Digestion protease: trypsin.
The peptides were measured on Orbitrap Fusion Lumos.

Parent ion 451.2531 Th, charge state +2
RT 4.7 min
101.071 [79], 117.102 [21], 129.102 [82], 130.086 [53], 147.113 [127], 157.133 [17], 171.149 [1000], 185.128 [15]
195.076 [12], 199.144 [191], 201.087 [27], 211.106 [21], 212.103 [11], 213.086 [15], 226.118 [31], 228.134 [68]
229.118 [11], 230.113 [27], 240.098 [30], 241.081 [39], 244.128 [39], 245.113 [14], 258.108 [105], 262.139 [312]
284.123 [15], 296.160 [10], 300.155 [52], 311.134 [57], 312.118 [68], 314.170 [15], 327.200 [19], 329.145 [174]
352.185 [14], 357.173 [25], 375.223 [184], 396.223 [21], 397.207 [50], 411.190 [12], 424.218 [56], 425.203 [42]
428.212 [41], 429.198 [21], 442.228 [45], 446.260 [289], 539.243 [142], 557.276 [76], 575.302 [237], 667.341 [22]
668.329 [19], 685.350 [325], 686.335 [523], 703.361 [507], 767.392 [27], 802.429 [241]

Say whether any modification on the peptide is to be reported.
No, none.

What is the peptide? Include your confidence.
VVQEALDK (prob. 0.99)

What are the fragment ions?
171.149 a2, 686.335 y6-NH3, 703.361 y6, 685.350 y6-H2O, 262.139 y2, 446.260 y4, 802.429 y7, 575.302 y5, 199.144 b2, 375.223 y3, 329.145 int. QEA, 147.113 y1, 258.108 int. QE, 129.102 y1-H2O, 101.071 Imm-Q, 228.134 int. VQ, 311.134 int. QEA-H2O, 130.086 y1-NH3, 300.155 int. ALD, 442.228 int. QEAL, 428.212 int. VQEA, 244.128 y2-H2O, 240.098 int. QE-H2O, 230.113 int. QE-CO, 201.087 int. EA, 429.198 int. EALD, 327.200 b3, 157.133 int. AL-CO, 314.170 int. EAL, 185.128 int. AL, 245.113 y2-NH3, 352.185 y6++, 229.118 int. LD, 296.160 int. EAL-H2O

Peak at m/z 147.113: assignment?
That peak, m/z 147.113, is y1: the last residue (K), charge 1+.

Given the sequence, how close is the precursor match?
The expected m/z is 451.2531, making the error 0.0 ppm.